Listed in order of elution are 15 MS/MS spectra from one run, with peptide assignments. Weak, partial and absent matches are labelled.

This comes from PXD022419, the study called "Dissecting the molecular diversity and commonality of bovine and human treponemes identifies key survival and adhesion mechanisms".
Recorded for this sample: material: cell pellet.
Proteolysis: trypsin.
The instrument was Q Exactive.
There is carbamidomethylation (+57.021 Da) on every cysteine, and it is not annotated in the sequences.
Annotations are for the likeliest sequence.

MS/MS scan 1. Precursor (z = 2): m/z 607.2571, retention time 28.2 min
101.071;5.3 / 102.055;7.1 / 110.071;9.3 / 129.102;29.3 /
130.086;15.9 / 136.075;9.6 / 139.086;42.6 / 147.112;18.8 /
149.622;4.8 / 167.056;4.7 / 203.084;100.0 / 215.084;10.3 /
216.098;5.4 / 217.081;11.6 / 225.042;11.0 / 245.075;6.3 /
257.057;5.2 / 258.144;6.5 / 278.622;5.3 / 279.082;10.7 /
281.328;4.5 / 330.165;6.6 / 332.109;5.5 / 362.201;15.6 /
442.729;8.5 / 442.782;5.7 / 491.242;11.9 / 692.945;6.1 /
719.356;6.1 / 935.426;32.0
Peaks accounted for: 147.112 y1; 362.201 y3; 491.242 y4; 719.356 y6; 935.426 y8; 279.082 b2; 129.102 y1-H2O; 130.086 y1-NH3; 258.144 y2-NH3; 215.084 b2-CH4SO; 330.165 internal SEL; 332.109 internal DES; 101.071 immonium Q; 102.055 immonium E
Sequence: M(ox)MSELDESQK
Reliability: 55%
Next best: MM(ox)SELDESQK 45%
The fragments leave the site open.

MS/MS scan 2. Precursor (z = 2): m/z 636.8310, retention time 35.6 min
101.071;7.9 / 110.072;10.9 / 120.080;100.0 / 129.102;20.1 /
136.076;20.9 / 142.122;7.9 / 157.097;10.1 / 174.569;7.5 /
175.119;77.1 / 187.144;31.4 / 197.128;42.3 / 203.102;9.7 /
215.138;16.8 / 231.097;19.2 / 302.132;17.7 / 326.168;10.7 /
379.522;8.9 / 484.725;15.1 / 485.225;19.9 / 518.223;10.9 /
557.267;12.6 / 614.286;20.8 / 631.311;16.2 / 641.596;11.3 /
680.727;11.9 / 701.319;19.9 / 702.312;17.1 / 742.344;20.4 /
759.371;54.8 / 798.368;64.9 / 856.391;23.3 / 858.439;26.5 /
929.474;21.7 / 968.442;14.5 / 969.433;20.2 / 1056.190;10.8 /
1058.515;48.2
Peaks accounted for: 175.119 y1; 518.223 y4; 631.311 y5; 759.371 y6; 858.439 y7; 929.474 y8; 1058.515 y9; 215.138 b2; 614.286 y5-NH3; 742.344 y6-NH3; 197.128 b2-H2O; 326.168 b3-H2O; 187.144 a2; 203.102 internal TE-CO; 231.097 internal TE; 302.132 internal TEA; 101.071 immonium Q
Sequence: ITEAVQLNNDR
Reliability: 99%
Monoisotopic mass: 1271.6470 Da; Cleavages seen: 7 of 10

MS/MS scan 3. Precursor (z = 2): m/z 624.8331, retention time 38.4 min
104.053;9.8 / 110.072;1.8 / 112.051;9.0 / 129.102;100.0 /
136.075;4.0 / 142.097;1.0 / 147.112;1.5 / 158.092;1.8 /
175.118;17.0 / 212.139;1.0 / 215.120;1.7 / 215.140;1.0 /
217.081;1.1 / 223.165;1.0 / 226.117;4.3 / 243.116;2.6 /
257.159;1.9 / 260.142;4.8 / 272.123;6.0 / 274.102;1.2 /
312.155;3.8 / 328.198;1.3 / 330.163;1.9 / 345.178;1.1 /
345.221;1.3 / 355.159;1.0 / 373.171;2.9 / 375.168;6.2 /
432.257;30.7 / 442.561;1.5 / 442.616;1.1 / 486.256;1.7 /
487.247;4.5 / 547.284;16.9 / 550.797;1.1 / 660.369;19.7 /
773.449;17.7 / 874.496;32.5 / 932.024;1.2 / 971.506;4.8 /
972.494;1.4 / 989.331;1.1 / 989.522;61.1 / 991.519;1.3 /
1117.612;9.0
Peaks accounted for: 175.118 y1; 345.221 y3; 432.257 y4; 547.284 y5; 660.369 y6; 773.449 y7; 874.496 y8; 989.522 y9; 1117.612 y10; 260.142 b2; 375.168 b3; 158.092 y1-NH3; 257.159 y2-NH3; 328.198 y3-NH3; 971.506 y9-H2O; 972.494 y9-NH3; 486.256 y9-H2O 2+; 550.797 y10-NH3 2+; 243.116 b2-NH3; 215.140 internal TL; 217.081 internal DT; 274.102 internal DSA; 312.155 internal DTL-H2O; 330.163 internal DTL; 345.178 internal KDT; 373.171 internal DSAV; 104.053 immonium M
Sequence: MKDTLIDSAVR
Reliability: 99%
Monoisotopic mass: 1247.6544 Da; Cleavages seen: 9 of 10

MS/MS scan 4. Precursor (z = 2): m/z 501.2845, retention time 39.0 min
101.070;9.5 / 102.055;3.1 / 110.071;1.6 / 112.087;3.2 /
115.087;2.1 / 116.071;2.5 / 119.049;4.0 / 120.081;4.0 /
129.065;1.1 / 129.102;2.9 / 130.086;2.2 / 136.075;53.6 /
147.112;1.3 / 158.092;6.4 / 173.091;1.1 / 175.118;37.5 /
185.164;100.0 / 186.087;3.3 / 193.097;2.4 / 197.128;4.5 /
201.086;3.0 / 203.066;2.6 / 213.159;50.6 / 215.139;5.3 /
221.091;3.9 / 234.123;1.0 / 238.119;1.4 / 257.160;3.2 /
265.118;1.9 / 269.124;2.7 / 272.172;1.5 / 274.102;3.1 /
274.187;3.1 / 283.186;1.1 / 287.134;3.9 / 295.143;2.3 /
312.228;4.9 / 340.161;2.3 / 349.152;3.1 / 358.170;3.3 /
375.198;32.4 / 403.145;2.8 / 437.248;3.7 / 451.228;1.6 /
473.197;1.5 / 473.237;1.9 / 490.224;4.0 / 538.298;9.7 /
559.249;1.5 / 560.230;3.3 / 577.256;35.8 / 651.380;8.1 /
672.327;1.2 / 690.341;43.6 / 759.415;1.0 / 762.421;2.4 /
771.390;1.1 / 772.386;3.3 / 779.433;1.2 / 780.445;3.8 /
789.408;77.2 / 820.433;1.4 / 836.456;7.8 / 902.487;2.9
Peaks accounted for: 175.118 y1; 375.198 y3; 490.224 y4; 577.256 y5; 690.341 y6; 789.408 y7; 902.487 y8; 213.159 b2; 312.228 b3; 158.092 y1-NH3; 287.134 y2-NH3; 358.170 y3-NH3; 473.197 y4-NH3; 559.249 y5-H2O; 560.230 y5-NH3; 672.327 y6-H2O; 771.390 y7-H2O; 772.386 y7-NH3; 185.164 a2; 173.091 internal AE-CO; 201.086 internal AE; 203.066 internal SD; 274.102 internal SDA; 403.145 internal SDAE; 102.055 immonium E; 112.087 immonium R-NH3
Sequence: VIVISDAER
Reliability: 99%
Monoisotopic mass: 1000.5553 Da; Cleavages seen: 7 of 8
Likely interfering peptide: YGQLTYVR/2 at m/z 500.26, with 221.091 b2; 274.187 y2; 349.152 b3; 437.248 y3; 538.298 y4; 651.380 y5; 779.433 y6; 836.456 y7

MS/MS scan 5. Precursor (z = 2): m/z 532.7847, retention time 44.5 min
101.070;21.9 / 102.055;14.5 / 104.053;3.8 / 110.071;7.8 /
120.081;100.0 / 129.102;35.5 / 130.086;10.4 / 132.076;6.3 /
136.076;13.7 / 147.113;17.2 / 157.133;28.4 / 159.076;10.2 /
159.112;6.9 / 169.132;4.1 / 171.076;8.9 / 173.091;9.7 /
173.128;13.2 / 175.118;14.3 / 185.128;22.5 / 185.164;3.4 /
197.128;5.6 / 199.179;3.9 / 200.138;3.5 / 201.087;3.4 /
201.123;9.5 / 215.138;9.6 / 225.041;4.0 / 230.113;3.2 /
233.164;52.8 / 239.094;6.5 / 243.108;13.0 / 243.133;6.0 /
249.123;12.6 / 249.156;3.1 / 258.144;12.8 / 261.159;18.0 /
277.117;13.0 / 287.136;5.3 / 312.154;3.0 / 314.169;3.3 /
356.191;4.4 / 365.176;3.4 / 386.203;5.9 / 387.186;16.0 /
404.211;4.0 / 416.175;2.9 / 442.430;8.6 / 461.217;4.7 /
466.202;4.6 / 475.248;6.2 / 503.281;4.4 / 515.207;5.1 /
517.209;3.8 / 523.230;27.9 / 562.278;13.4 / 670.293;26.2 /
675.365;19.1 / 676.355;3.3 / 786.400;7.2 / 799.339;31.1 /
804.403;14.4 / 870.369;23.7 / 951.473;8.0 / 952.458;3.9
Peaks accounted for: 147.113 y1; 404.211 y3; 475.248 y4; 562.278 y5; 675.365 y6; 804.403 y7; 951.473 y8; 261.159 b2; 503.281 b4; 129.102 y1-H2O; 130.086 y1-NH3; 258.144 y2-H2O; 386.203 y3-H2O; 387.186 y3-NH3; 786.400 y7-H2O; 233.164 a2; 416.175 internal SAQE; 101.070 immonium Q; 102.055 immonium E; 120.081 immonium F
Sequence: IFELSAQEK
Reliability: 99%
Monoisotopic mass: 1063.5550 Da; Cleavages seen: 7 of 8

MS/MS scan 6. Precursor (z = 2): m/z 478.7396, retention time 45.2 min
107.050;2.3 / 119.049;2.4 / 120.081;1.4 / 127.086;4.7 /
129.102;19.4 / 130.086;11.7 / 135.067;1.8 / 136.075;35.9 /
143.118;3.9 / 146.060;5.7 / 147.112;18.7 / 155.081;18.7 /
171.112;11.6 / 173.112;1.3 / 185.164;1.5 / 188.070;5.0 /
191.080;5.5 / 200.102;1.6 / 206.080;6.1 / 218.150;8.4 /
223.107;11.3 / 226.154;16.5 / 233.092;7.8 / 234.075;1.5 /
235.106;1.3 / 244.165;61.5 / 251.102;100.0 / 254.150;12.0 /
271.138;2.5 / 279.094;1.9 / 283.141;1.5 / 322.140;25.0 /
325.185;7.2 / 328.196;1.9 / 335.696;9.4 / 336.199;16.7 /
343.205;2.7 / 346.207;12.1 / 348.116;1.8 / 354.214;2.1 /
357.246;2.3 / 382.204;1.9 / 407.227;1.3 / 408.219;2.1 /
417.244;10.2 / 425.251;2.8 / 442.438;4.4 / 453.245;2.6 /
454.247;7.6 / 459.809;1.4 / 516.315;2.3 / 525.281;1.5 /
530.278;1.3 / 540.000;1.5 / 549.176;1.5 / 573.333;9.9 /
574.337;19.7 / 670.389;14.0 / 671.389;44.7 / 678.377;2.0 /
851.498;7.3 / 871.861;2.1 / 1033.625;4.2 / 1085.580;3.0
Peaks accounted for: 147.112 y1; 244.165 y2; 357.246 y3; 678.377 y6; 279.094 b2; 129.102 y1-H2O; 130.086 y1-NH3; 226.154 y2-H2O; 348.116 b3-H2O; 251.102 a2; 322.140 internal SYA; 136.075 immonium Y
Sequence: DYSYAIPK
Reliability: 90%
Monoisotopic mass: 955.4651 Da; Cleavages seen: 4 of 7

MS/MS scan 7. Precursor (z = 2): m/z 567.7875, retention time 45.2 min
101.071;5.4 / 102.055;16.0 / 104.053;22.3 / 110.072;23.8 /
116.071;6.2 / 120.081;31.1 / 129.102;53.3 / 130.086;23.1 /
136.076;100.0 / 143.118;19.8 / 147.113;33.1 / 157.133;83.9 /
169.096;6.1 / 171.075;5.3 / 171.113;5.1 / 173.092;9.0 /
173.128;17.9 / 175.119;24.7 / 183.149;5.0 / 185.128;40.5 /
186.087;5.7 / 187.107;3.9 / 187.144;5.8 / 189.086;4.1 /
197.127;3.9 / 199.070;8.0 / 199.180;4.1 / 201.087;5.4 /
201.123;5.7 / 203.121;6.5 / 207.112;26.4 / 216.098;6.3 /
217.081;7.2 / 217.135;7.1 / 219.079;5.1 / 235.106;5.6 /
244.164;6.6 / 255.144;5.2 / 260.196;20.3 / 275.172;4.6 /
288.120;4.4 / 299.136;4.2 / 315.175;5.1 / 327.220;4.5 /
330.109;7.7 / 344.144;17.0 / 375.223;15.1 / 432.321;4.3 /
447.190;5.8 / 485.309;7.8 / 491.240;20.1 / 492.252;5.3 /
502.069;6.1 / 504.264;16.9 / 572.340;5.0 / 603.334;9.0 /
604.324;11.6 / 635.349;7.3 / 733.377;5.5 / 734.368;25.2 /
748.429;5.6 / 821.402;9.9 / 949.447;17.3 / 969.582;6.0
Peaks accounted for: 147.113 y1; 260.196 y2; 375.223 y3; 504.264 y4; 603.334 y5; 734.368 y6; 821.402 y7; 185.128 b2; 129.102 y1-H2O; 130.086 y1-NH3; 157.133 a2; 288.120 internal AES; 344.144 internal VED; 447.190 internal ESMV; 102.055 immonium E; 104.053 immonium M
Sequence: IAESMVEDIK
Reliability: 50%
Next best: LAESMVEDIK 50%
The I/L forms fit the peaks equally well.

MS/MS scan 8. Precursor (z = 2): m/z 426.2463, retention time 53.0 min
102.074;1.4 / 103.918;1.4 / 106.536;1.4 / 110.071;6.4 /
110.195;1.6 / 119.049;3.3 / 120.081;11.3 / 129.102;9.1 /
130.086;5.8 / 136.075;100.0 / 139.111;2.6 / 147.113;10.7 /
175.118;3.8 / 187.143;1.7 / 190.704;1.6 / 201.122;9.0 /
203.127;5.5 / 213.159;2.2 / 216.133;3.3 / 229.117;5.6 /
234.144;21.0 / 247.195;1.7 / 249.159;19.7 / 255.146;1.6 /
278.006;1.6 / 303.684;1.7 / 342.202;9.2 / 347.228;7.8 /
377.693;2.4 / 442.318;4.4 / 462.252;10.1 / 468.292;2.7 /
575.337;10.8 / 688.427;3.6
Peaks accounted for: 147.113 y1; 234.144 y2; 347.228 y3; 462.252 y4; 575.337 y5; 688.427 y6; 129.102 y1-H2O; 130.086 y1-NH3; 216.133 y2-H2O; 249.159 a2; 201.122 internal LS; 229.117 internal LD; 342.202 internal LLD; 136.075 immonium Y
Sequence: YLLDLSK
Reliability: 99%
Monoisotopic mass: 850.4800 Da; Cleavages seen: 6 of 6

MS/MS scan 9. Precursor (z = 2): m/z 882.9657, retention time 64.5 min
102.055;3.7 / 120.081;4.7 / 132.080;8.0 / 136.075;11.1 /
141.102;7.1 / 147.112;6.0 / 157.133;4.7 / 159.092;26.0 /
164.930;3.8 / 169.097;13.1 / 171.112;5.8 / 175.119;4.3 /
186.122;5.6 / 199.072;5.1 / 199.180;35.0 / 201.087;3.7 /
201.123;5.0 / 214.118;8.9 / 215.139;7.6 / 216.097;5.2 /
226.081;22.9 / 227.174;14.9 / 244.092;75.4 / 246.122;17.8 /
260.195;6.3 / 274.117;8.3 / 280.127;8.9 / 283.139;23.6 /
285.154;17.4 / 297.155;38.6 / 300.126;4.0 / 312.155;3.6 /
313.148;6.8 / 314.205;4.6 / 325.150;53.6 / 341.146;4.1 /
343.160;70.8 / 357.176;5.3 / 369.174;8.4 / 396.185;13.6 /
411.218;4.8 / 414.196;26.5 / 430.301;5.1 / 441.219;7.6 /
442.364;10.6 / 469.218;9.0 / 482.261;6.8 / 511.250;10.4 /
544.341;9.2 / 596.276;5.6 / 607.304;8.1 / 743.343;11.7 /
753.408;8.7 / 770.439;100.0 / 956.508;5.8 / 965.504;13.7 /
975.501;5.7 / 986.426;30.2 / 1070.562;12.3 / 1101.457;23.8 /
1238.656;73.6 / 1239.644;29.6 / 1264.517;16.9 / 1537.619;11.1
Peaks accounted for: 147.112 y1; 260.195 y2; 430.301 y4; 544.341 y5; 770.439 y7; 956.508 y8; 1070.562 y9; 1238.656 y11; 244.092 b2; 343.160 b3; 414.196 b4; 753.408 y7-NH3; 226.081 b2-H2O; 325.150 b3-H2O; 396.185 b4-H2O; 607.304 b6-NH3; 102.055 a1; 216.097 a2; 141.102 internal PA-CO; 169.097 internal PA; 171.112 internal VA; 186.122 internal NV-CO; 199.180 internal LI-CO; 214.118 internal NV; 227.174 internal LI; 283.139 internal PAN; 285.154 internal NVA; 341.146 internal PEN; 469.218 internal PANW; 511.250 internal PENGL; 159.092 immonium W
Sequence: ENVALPANWPENGLIK
Reliability: 99%
Monoisotopic mass: 1763.9206 Da; Cleavages seen: 11 of 15

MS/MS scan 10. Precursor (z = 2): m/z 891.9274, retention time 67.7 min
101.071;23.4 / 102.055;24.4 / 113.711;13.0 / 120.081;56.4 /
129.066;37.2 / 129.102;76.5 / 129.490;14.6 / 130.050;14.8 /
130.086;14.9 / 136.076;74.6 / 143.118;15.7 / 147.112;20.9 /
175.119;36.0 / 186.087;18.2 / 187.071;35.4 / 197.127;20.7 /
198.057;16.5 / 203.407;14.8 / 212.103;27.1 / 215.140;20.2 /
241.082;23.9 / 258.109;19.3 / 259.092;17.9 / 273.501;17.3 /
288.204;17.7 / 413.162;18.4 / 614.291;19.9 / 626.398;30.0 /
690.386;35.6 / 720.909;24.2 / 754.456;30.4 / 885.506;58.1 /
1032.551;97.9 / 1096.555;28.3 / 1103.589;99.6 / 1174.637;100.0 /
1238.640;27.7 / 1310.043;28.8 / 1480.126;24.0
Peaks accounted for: 175.119 y1; 288.204 y2; 690.386 y6; 1096.555 y9; 1238.640 y11; 129.066 b2; 258.109 b3; 626.398 y6-CH4SO; 754.456 y7-CH4SO; 1174.637 y11-CH4SO; 101.071 a2; 102.055 immonium E; 120.081 immonium F
Sequence: AGEESAAAFMQGVVM(ox)IR
Reliability: 75%
Next best: AGEESAAAFM(ox)QGVVMIR 15%
The fragments leave the site open.

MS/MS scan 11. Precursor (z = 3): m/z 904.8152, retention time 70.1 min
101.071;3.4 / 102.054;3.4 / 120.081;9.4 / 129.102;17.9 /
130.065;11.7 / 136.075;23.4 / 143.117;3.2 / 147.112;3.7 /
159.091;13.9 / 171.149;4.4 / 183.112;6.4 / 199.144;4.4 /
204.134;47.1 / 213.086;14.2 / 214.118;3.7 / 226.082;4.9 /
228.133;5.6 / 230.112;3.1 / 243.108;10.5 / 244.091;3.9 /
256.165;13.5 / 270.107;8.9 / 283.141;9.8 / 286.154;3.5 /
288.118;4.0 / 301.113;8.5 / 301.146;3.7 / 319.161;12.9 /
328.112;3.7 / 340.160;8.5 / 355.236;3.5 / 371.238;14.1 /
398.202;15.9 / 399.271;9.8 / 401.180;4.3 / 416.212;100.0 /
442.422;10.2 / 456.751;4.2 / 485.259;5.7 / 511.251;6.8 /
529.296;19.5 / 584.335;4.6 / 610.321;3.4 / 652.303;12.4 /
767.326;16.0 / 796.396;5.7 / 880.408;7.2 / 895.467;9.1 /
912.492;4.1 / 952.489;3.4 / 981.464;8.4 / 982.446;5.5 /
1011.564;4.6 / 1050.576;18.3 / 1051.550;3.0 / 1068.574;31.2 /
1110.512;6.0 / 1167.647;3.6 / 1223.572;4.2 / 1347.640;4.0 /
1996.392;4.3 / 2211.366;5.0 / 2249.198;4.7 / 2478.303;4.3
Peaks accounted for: 147.112 y1; 204.134 y2; 319.161 y3; 416.212 y4; 529.296 y5; 1347.640 y12; 228.133 b2; 912.492 b8; 456.751 b8 2+; 1011.564 b9; 1068.574 b10; 1167.647 b11; 584.335 b11 2+; 129.102 y1-H2O; 301.146 y3-H2O; 398.202 y4-H2O; 511.251 b5-NH3; 610.321 b6-NH3; 796.396 b7-NH3; 895.467 b8-NH3; 1050.576 b10-H2O; 1051.550 b10-NH3; 101.071 a1; 171.149 internal VV-CO; 199.144 internal VV; 213.086 internal PD; 214.118 internal VN; 226.082 internal NE-H2O; 243.108 internal NQ; 244.091 internal NE; 256.165 internal VVG; 270.107 internal PDG; 286.154 internal VW; 301.113 internal NEG; 401.180 internal DVW; 102.054 immonium E; 136.075 immonium Y; 159.091 immonium W
Sequence: QVGKDVWVVGVVVNQYNEGLLPDGK
Reliability: 90%
Monoisotopic mass: 2711.4283 Da; Cleavages seen: 11 of 24

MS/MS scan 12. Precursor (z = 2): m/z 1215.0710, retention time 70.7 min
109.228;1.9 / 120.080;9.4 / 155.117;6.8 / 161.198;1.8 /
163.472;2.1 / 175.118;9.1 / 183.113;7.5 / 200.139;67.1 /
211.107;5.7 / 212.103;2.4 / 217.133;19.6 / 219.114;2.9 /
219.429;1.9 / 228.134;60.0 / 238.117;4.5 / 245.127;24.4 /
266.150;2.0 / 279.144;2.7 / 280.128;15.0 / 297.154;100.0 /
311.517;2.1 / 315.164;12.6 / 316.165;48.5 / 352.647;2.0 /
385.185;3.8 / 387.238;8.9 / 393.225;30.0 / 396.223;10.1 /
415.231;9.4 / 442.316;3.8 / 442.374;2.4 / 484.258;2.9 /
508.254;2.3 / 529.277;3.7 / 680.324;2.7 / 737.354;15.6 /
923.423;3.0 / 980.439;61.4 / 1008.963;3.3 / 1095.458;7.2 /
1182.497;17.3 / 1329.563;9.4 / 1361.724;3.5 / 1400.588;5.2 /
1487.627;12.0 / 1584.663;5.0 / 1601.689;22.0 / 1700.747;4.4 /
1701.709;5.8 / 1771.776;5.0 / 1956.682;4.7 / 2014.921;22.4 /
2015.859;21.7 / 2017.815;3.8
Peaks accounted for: 175.118 y1; 393.225 y3; 508.254 y4; 680.324 y6; 737.354 y7; 923.423 y9; 980.439 y10; 1095.458 y11; 1182.497 y12; 1329.563 y13; 1400.588 y14; 1487.627 y15; 1601.689 y16; 1700.747 y17; 1771.776 y18; 228.134 b2; 315.164 b3; 1584.663 y16-NH3; 211.107 b2-NH3; 297.154 b3-H2O; 396.223 b4-H2O; 200.139 a2; 217.133 internal PF-CO; 219.114 internal FA; 245.127 internal PF; 316.165 internal PFA; 415.231 internal VPFA; 529.277 internal PFAVN; 120.080 immonium F
Sequence: NISVPFAVNSAFSDGGEGATDFAR
Reliability: 99%
Monoisotopic mass: 2428.1295 Da; Cleavages seen: 17 of 23

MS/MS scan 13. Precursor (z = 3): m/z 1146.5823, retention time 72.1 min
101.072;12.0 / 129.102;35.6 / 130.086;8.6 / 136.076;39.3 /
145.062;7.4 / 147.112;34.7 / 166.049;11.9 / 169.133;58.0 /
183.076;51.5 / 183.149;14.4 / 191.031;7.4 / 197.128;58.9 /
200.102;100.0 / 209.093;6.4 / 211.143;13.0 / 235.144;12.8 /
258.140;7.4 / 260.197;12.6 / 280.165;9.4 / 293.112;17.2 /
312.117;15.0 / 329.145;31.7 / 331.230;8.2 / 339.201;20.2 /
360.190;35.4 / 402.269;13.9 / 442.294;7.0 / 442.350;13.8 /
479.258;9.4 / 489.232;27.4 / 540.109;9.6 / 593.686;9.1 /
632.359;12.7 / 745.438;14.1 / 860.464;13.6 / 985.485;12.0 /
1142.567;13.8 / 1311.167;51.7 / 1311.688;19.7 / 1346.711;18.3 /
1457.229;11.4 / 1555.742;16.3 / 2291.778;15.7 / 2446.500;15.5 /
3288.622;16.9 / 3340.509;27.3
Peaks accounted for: 147.112 y1; 260.197 y2; 331.230 y3; 402.269 y4; 632.359 y6; 745.438 y7; 860.464 y8; 1346.711 y13; 1311.167 y25 2+; 1457.229 y27 2+; 200.102 b2; 329.145 b3; 129.102 y1-H2O; 130.086 y1-NH3; 183.076 b2-NH3; 312.117 b3-NH3; 169.133 internal PV-CO; 183.149 internal PL-CO; 197.128 internal PV; 211.143 internal PL; 293.112 internal YE; 339.201 internal PLQ; 360.190 internal PVY; 489.232 internal EPVY; 101.072 immonium Q; 136.076 immonium Y
Sequence: AQEPVYEPLQGTVSSVDKYGNLTTDITEAALK
Reliability: 90%
Monoisotopic mass: 3436.7250 Da; Cleavages seen: 12 of 31

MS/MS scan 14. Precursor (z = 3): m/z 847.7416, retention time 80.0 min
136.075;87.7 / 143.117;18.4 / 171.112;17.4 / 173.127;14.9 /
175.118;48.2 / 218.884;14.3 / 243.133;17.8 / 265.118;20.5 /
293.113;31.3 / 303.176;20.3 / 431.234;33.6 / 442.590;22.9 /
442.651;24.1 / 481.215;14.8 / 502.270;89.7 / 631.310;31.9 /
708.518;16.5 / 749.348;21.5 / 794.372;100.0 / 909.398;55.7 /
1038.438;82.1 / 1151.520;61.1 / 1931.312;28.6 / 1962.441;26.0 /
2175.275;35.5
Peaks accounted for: 175.118 y1; 303.176 y2; 431.234 y3; 502.270 y4; 631.310 y5; 794.372 y6; 909.398 y7; 1038.438 y8; 1151.520 y9; 293.113 b2; 749.348 b6; 265.118 a2; 143.117 internal AV-CO; 171.112 internal AV; 243.133 internal LE; 136.075 immonium Y
Sequence: YENTQLTEAAVAVLEDYEAQQR
Reliability: 99%
Monoisotopic mass: 2540.2031 Da; Cleavages seen: 11 of 21

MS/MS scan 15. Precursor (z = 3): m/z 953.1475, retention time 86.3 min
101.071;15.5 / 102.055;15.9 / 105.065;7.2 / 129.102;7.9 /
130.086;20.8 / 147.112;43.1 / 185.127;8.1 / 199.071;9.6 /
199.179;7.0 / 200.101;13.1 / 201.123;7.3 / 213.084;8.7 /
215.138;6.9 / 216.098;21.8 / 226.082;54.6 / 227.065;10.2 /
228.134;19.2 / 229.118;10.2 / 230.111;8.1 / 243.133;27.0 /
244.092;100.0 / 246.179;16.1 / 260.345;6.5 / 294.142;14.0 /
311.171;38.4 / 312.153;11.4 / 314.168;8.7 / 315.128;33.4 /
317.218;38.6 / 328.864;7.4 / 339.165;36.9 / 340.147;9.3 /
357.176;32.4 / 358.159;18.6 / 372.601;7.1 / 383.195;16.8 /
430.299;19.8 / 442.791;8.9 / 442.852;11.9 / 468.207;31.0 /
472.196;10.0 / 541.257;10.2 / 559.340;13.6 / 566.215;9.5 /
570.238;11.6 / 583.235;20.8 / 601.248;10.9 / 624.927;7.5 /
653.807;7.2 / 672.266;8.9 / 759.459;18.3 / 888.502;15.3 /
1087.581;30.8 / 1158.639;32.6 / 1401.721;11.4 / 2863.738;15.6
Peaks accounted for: 147.112 y1; 246.179 y2; 317.218 y3; 430.299 y4; 559.340 y5; 759.459 y7; 888.502 y8; 1087.581 y10; 1158.639 y11; 1401.721 y13; 244.092 b2; 357.176 b3; 601.248 b5; 129.102 y1-H2O; 130.086 y1-NH3; 226.082 b2-H2O; 227.065 b2-NH3; 339.165 b3-H2O; 340.147 b3-NH3; 468.207 b4-H2O; 583.235 b5-H2O; 102.055 a1; 216.098 a2; 185.127 internal IA; 200.101 internal AQ; 201.123 internal SL; 215.138 internal IE-CO; 228.134 internal NI; 229.118 internal DI; 230.111 internal QT; 243.133 internal IE; 314.168 internal EIA; 315.128 internal NEA; 358.159 internal IED; 101.071 immonium Q
Sequence: ENIEDIASQTELINEAAQESLEIAVK
Reliability: 99%
Monoisotopic mass: 2856.4240 Da; Cleavages seen: 13 of 25